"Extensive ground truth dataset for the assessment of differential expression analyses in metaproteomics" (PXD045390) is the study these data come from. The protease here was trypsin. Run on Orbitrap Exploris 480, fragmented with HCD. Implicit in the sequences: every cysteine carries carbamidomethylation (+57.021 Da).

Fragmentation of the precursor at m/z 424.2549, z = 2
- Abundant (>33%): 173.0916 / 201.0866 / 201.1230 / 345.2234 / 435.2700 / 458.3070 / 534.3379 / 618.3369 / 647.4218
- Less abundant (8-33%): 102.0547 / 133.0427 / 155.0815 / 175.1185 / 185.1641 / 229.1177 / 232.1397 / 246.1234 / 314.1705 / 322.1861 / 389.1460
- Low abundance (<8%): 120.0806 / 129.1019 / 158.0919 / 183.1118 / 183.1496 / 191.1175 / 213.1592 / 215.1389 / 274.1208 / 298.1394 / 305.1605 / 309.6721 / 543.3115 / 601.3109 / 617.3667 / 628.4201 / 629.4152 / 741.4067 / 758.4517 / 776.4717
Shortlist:
1. AEIVLFR | 0.99
Modifications: none | Molecular formula: C40H66N10O10 | Precursor mass error: -1.3 ppm | Intensity explained: 46% | Cleavages seen: 6 of 6 | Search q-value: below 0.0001
What each peak is:
ion	m/z
y1 +R	175.1185
y2 +F	322.1861
y3 +L	435.2700
y4 +V	534.3379
y5 +I	647.4218
y6 +E	776.4717
b2 +AE	201.0866
b3 +I	314.1705
y1-NH3	158.0919
y2-NH3	305.1605
y6-H2O	758.4517
a2	173.0916
int(IV-CO)	185.1641
int(IV)	213.1592
imm(E)	102.0547
imm(F)	120.0806
Likely also present: DLCLLGR/2 at m/z 423.73, with b2 229.1177, y2 232.1397, y3 345.2234, b3 389.1460, y4 458.3070, y5 618.3369